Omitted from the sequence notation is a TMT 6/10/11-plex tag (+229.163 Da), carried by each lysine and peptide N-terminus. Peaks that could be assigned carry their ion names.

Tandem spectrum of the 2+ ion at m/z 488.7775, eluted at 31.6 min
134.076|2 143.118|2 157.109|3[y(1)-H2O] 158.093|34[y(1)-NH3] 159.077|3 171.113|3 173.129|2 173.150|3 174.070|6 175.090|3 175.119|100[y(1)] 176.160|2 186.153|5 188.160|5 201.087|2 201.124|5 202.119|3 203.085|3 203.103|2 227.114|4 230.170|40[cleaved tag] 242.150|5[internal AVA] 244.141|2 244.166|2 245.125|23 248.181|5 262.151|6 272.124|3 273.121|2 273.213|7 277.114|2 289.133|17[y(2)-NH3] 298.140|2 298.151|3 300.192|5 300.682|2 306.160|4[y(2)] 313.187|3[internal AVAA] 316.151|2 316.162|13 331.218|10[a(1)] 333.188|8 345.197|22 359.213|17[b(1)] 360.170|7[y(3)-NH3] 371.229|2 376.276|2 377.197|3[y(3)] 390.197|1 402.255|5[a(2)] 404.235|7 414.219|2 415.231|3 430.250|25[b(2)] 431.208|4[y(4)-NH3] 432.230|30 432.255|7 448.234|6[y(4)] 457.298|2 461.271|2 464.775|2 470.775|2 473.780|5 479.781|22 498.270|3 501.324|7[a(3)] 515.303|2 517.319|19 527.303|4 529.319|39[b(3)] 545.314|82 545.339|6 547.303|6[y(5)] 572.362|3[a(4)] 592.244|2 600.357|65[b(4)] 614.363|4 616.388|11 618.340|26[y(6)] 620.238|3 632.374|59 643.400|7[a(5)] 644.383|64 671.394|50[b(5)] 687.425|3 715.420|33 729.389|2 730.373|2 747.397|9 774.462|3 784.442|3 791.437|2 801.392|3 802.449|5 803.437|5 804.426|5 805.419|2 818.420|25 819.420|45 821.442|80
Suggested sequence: EAVAAMR
Estimated confidence: confident
Chemical formula: C38[13C]4H74N11[15N]O12S | Theoretical neutral mass: 975.5374 Da | Error: +3.1 ppm | Matched intensity: 40% | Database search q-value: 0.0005 | Protein match: Translation initiation factor eIF2B subunit alpha (eIF2Balpha, Q9VAD4) | Species: Drosophila melanogaster

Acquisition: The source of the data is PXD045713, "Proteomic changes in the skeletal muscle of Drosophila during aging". Species of origin: Drosophila melanogaster. Sample details: run type: fraction series; strain: w1118; material: thorax (skeletal muscle), male; mixed conditions: age 1 week and 8 weeks; fraction: 10. enzyme=trypsin. The spectra come from Orbitrap Fusion, and fragmentation was by HCD.